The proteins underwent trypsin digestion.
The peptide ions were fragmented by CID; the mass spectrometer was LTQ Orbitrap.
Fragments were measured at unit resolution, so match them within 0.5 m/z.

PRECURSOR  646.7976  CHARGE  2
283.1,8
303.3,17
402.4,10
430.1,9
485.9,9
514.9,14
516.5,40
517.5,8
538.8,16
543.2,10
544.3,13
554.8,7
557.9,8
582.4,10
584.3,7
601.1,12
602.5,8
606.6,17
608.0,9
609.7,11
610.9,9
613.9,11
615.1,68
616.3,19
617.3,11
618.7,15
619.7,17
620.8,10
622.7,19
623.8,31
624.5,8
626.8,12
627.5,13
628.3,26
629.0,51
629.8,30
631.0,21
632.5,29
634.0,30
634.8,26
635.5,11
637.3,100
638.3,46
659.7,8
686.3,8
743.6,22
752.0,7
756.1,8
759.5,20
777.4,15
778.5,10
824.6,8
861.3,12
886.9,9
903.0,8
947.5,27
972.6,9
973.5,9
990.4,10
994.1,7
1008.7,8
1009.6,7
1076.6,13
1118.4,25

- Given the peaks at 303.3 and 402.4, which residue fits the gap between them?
  For a gap of 99.1, the match is valine (V), with residue mass 99.1.

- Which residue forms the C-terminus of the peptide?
  Arginine (R).

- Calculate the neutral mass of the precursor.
  The neutral mass is 1291.581 Da, from (m/z − 1.00728) × 2.

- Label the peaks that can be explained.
  637.3 -> prec-H2O 2+, 516.5 -> y4, 947.5 -> y8, 1118.4 -> b10, 743.6 -> y6, 303.3 -> y2, 538.8 -> y9 2+, 777.4 -> b7, 1076.6 -> y9, 402.4 -> y3, 990.4 -> b9, 972.6 -> b9-H2O, 517.5 -> y4 iso1

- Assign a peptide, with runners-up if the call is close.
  {"SEEGM(+15.99)NINVQR": "99%"}